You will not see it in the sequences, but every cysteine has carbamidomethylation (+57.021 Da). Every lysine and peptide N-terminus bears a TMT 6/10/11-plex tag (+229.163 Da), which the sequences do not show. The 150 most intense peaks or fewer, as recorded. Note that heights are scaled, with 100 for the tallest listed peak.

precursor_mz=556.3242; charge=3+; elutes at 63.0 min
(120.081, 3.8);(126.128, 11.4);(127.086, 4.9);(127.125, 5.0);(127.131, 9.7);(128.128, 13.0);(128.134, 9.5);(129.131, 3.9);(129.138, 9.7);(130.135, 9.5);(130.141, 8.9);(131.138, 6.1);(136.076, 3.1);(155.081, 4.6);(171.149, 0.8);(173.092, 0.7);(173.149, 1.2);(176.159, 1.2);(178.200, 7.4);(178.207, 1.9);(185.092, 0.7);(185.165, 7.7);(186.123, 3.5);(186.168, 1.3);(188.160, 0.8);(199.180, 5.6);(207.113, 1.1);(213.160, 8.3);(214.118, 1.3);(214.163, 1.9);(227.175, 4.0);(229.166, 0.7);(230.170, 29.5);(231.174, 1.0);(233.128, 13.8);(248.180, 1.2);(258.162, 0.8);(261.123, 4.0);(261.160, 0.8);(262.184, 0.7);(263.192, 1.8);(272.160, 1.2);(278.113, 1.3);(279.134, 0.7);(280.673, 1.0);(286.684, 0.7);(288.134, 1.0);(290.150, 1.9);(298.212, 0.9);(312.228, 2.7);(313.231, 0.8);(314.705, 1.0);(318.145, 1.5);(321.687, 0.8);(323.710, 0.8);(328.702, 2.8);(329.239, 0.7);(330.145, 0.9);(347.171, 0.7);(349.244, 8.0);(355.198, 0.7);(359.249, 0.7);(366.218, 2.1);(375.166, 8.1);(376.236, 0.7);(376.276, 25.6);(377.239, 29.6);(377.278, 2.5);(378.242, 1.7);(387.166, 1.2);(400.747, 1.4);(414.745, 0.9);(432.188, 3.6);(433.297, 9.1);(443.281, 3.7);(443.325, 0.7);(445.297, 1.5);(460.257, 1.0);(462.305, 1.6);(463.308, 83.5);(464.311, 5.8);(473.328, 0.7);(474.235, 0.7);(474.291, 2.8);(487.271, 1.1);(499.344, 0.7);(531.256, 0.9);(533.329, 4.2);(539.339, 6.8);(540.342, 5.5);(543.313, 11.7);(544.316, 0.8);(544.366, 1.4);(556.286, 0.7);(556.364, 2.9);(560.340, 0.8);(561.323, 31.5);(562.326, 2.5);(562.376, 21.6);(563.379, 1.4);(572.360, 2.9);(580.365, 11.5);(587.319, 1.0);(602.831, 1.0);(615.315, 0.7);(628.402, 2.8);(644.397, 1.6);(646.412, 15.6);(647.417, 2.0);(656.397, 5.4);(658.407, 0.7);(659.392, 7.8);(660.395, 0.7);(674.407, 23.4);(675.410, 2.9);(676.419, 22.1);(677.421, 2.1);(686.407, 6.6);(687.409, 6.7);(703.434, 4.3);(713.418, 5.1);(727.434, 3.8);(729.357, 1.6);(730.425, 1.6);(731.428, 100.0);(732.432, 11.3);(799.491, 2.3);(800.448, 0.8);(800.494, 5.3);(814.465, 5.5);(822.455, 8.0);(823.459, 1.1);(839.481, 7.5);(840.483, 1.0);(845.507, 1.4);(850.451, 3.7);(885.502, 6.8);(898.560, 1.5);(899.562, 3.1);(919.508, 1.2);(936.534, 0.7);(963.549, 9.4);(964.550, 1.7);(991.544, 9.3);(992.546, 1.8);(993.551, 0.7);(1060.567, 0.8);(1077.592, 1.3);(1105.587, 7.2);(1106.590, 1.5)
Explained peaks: 376.28 (y1 +K), 463.31 (y2 +S), 562.38 (y3 +V), 676.42 (y4 +N), 839.48 (y5 +Y), 936.53 (y6 +P), 377.24 (b1 +F), 474.29 (b2 +P), 561.32 (b3 +S), 674.41 (b4 +L), 731.43 (b5 +G), 991.54 (b7 +PY), 1105.59 (b8 +N), 359.25 (y1-NH3), 445.30 (y2-H2O), 544.37 (y3-H2O), 658.41 (y4-H2O), 659.39 (y4-NH3), 822.46 (y5-NH3), 919.51 (y6-NH3), 460.26 (y6-NH3 2+), 543.31 (b3-H2O), 656.40 (b4-H2O), 713.42 (b5-H2O), 349.24 (a1), 533.33 (a3), 646.41 (a4), 703.43 (a5), 963.55 (a7), 1077.59 (a8), 127.09 (internal GP-CO), 155.08 (internal GP), 185.09 (internal PS), 186.12 (internal NV-CO), 214.12 (internal NV), 233.13 (internal PY-CO), 261.12 (internal PY), 278.11 (internal YN), 318.15 (internal GPY), 355.20 (internal PSLG), 375.17 (internal PYN), 432.19 (internal GPYN), 474.24 (internal PYNV), 615.32 (internal PSLGPY), 120.08 (imm. F), 136.08 (imm. Y), 230.17 (cleaved tag), 126.13 (tag reporter), 127.13 (tag reporter), 127.13 (tag reporter), 128.13 (tag reporter), 128.13 (tag reporter), 129.13 (tag reporter), 129.14 (tag reporter), 130.14 (tag reporter), 130.14 (tag reporter), 131.14 (tag reporter), 231.17 (cleaved tag isotope), 377.28 (y1 isotope), 378.24 (b1 isotope), 464.31 (y2 isotope), 544.32 (b3-H2O isotope), 562.33 (b3 isotope), 563.38 (y3 isotope), 647.42 (a4 isotope), 660.40 (y4-NH3 isotope), 675.41 (b4 isotope), 677.42 (y4 isotope), 732.43 (b5 isotope), 823.46 (y5-NH3 isotope), 840.48 (y5 isotope), 964.55 (a7 isotope), 992.55 (b7 isotope), 993.55 (b7 2nd isotope), 1106.59 (b8 isotope)
ID: FPSLGPYNVSK [very strong]
Modified residues: only the fixed ones | Formula: C73[13C]8H125N15[15N]2O20 | Bonds covered: 10 of 10 | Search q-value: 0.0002 | Source protein: Dehydrogenase/reductase SDR family member 4 (Dhrs4, Q99LB2) | Protein's organism: Mus musculus | Measured neutral mass: 1665.951 Da | Order not fixed by the main ion series: none

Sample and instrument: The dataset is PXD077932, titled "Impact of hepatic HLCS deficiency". This sample is of Mus musculus origin. The sample: run type: fraction series; material: liver; genotype: Hlcs floxed; time: 24 h fasted; tmt mix: eGFP-injected control and iCre-injected Hlcs liver knockout; fraction: 24. Digested with trypsin. Acquisition details: instrument Orbitrap Fusion Lumos, fragmentation HCD.